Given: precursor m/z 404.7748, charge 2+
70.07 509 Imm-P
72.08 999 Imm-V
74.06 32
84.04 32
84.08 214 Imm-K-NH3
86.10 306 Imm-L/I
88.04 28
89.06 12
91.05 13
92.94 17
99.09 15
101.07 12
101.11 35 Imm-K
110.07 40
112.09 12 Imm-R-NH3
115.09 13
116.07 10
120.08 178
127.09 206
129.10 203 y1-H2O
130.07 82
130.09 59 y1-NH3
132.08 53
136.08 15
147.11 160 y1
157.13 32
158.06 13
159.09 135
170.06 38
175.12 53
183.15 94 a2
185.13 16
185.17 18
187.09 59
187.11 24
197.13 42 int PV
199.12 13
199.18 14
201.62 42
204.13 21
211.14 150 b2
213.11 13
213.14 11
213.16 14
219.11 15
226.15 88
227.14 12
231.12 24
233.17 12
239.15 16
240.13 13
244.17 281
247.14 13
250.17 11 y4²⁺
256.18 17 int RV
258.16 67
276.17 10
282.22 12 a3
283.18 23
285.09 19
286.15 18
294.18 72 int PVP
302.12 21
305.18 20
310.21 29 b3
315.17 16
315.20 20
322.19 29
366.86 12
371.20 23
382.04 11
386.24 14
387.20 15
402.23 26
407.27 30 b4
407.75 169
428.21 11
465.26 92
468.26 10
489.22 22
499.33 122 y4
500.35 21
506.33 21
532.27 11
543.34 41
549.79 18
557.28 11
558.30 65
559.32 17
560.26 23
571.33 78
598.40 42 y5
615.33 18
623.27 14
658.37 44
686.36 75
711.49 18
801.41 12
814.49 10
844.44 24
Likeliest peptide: IPVPRVK [favoured, 65%]; alternatively anything else [outside chance, 35%]
Measured neutral mass: 807.535 Da

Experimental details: The biological material was derived from Homo sapiens. The digesting enzyme was trypsin. How were the spectra acquired? On Q Exactive HF, using HCD.